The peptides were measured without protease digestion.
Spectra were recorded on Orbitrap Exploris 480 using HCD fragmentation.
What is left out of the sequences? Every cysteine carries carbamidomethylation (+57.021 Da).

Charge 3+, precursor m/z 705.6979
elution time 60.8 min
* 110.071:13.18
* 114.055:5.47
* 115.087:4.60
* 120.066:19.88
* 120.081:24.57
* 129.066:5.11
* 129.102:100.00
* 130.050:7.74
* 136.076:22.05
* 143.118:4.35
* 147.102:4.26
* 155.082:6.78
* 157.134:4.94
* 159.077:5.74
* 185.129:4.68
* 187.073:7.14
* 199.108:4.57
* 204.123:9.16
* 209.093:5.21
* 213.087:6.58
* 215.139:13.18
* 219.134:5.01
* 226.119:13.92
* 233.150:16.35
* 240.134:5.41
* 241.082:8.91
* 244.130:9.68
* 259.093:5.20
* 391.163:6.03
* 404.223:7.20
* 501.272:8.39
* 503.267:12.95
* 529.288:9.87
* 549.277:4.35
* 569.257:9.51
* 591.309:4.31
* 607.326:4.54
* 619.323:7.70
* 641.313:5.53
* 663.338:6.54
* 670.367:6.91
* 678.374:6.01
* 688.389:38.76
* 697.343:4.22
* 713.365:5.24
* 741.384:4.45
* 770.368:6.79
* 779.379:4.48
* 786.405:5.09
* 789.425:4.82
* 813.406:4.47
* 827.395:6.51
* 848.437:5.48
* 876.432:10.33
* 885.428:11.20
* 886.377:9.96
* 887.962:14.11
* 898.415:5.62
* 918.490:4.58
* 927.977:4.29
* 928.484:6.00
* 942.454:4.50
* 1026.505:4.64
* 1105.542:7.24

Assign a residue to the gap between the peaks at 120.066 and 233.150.
The separation is 113.084, consistent with leucine or isoleucine (L/I) at residue mass 113.084.

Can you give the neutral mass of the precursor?
That works out to 2114.072 Da: (m/z − 1.00728) × 3.

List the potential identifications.
FDQLHEGAKALDVGSGSGILT - 99%

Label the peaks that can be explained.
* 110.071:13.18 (immonium H)
* 114.055:5.47 (?)
* 115.087:4.60 (?)
* 120.066:19.88 (y1)
* 120.081:24.57 (immonium F)
* 129.066:5.11 (?)
* 129.102:100.00 (?)
* 130.050:7.74 (?)
* 136.076:22.05 (?)
* 143.118:4.35 (?)
* 147.102:4.26 (?)
* 155.082:6.78 (?)
* 157.134:4.94 (?)
* 159.077:5.74 (?)
* 185.129:4.68 (?)
* 187.073:7.14 (?)
* 199.108:4.57 (?)
* 204.123:9.16 (?)
* 209.093:5.21 (?)
* 213.087:6.58 (?)
* 215.139:13.18 (y2-H2O)
* 219.134:5.01 (?)
* 226.119:13.92 (internal VGS-H2O)
* 233.150:16.35 (y2)
* 240.134:5.41 (?)
* 241.082:8.91 (?)
* 244.130:9.68 (internal VGS)
* 259.093:5.20 (?)
* 391.163:6.03 (b3)
* 404.223:7.20 (?)
* 501.272:8.39 (?)
* 503.267:12.95 (?)
* 529.288:9.87 (y6-H2O)
* 549.277:4.35 (b10 2+)
* 569.257:9.51 (?)
* 591.309:4.31 (?)
* 607.326:4.54 (?)
* 619.323:7.70 (?)
* 641.313:5.53 (b5)
* 663.338:6.54 (b12 2+)
* 670.367:6.91 (?)
* 678.374:6.01 (?)
* 688.389:38.76 (?)
* 697.343:4.22 (?)
* 713.365:5.24 (?)
* 741.384:4.45 (b14 2+)
* 770.368:6.79 (b6)
* 779.379:4.48 (?)
* 786.405:5.09 (?)
* 789.425:4.82 (?)
* 813.406:4.47 (b16 2+)
* 827.395:6.51 (?)
* 848.437:5.48 (?)
* 876.432:10.33 (b18-H2O 2+)
* 885.428:11.20 (b18 2+)
* 886.377:9.96 (?)
* 887.962:14.11 (?)
* 898.415:5.62 (b8)
* 918.490:4.58 (y19-NH3 2+)
* 927.977:4.29 (?)
* 928.484:6.00 (?)
* 942.454:4.50 (?)
* 1026.505:4.64 (b9)
* 1105.542:7.24 (?)

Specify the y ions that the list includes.
y1 and y2.

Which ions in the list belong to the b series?
b3, b5, b6, b8, b9, b10, b12, b14, b16 and b18.

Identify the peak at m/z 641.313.
m/z 641.313 is identified as b5, representing the first 5 residues (FDQLH), charge 1+.

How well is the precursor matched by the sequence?
The theoretical m/z is 705.6954, which gives an error of +3.5 ppm.